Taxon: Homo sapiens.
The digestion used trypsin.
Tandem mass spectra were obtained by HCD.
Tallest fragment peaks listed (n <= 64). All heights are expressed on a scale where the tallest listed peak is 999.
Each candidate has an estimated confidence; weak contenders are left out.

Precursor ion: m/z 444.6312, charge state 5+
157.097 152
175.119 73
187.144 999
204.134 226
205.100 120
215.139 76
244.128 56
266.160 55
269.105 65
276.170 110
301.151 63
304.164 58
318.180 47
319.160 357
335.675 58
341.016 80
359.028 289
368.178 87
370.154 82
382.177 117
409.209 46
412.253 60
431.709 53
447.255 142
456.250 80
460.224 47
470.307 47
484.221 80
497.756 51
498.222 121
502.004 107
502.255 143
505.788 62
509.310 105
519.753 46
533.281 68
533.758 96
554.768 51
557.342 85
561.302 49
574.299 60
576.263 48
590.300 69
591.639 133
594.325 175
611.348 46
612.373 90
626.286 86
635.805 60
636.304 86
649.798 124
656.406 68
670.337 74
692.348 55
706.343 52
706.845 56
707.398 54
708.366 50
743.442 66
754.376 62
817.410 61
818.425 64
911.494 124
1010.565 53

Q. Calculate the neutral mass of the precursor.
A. Multiplying (m/z − 1.00728) by 5 gives a neutral mass of 2218.120 Da.

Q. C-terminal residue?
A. It is lysine (K).

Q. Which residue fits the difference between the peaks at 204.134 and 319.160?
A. Taking the difference yields 115.026, in agreement with asparagine (N) with deamidation, residue mass 115.027.

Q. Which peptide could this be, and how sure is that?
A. TITMHKDSTGHVGFIFKN[Deamidated]GK
Confidence: very high
Alternatives: n/a

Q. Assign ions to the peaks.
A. y2 (204.134); y3 (319.160); y4 (447.255); y5 (594.325); y6 (707.398); y8 (911.494); y8++ (456.250); y9 (1010.565); y9++ (505.788); y14++ (754.376); y15++ (818.425); b2 (215.139); b16+++ (591.639); y3-H2O (301.151); a2 (187.144); int(VGF) (304.164); int(GFI) (318.180); int(TMH) (370.154)

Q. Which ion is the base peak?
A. Assignment for m/z 187.144: a2, i.e. the first 2 residues (TI), charge 1+, minus CO.